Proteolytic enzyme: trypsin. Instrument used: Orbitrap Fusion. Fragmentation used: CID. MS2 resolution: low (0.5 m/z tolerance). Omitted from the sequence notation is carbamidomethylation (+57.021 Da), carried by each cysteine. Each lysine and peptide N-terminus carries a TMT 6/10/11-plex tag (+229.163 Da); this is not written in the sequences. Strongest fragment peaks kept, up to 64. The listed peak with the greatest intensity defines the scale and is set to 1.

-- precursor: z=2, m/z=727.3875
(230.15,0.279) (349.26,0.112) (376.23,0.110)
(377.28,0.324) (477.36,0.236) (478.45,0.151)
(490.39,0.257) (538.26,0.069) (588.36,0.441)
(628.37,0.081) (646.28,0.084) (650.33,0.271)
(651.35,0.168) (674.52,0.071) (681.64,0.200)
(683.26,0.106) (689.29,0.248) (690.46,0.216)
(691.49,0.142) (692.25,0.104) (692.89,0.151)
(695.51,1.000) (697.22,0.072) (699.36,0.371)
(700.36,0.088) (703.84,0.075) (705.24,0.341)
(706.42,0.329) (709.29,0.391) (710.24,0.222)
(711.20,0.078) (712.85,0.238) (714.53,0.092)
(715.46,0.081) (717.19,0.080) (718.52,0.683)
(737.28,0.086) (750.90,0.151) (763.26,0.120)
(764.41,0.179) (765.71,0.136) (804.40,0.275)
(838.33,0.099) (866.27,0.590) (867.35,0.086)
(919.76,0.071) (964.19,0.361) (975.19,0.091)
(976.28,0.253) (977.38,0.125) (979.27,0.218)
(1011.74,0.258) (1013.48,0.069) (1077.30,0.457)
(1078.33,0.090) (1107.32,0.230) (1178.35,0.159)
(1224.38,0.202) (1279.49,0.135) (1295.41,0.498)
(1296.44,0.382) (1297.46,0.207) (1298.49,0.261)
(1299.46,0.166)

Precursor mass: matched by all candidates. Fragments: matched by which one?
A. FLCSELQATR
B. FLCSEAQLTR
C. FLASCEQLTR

Choice A (FLCSELQATR).

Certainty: very high, 99%
Peaks accounted for: 349.26 a1; 377.28 b1; 490.39 b2; 588.36 y5; 650.33 b3; 709.29 a4; 717.19 y6; 718.52 p-18^2; 737.28 b4; 804.40 y7; 866.27 b5; 867.35 b5 iso1; 964.19 y8; 1077.30 y9; 1078.33 y9 iso1; 1279.49 b9